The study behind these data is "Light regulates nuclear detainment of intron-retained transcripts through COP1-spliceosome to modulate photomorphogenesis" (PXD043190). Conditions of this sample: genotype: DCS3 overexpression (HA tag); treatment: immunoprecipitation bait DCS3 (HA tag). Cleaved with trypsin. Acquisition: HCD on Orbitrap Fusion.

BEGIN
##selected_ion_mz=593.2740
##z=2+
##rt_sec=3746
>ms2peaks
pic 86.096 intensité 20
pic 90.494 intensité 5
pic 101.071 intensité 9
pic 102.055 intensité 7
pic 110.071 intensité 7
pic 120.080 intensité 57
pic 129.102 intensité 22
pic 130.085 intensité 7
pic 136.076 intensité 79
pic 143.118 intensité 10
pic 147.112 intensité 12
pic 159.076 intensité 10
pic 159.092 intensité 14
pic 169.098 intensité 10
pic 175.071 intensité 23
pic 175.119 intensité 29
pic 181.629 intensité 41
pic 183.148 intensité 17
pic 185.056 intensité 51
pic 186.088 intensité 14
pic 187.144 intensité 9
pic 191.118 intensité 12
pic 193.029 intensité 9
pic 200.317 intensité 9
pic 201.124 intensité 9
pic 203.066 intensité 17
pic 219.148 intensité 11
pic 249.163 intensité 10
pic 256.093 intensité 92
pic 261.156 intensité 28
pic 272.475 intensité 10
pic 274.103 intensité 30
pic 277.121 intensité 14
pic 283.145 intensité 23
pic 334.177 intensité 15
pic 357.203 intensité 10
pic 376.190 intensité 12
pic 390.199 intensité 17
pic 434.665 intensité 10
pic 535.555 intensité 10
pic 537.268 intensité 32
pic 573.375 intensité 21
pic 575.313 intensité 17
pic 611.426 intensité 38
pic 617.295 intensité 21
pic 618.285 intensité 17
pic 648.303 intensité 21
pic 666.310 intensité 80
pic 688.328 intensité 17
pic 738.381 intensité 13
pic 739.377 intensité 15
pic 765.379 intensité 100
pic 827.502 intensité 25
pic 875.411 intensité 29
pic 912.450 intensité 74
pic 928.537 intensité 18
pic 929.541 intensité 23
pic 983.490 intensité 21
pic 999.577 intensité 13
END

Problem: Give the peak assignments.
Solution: y1 +K (147.11), y3 +GG (261.16), y4 +E (390.20), y5 +F (537.27), y6 +E (666.31), y7 +V (765.38), y8 +F (912.45), y9 +A (983.49), b2 +DS (203.07), b3 +A (274.10), y1-H2O (129.10), y1-NH3 (130.09), y6-H2O (648.30), b2-H2O (185.06), b3-H2O (256.09), a2 (175.07), int(SA) (159.08), int(EF) (277.12), int(FVE) (376.19), immonium E (102.06), immonium F (120.08)

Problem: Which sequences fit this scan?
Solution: DSAFVEFEGGK
Estimated confidence: confident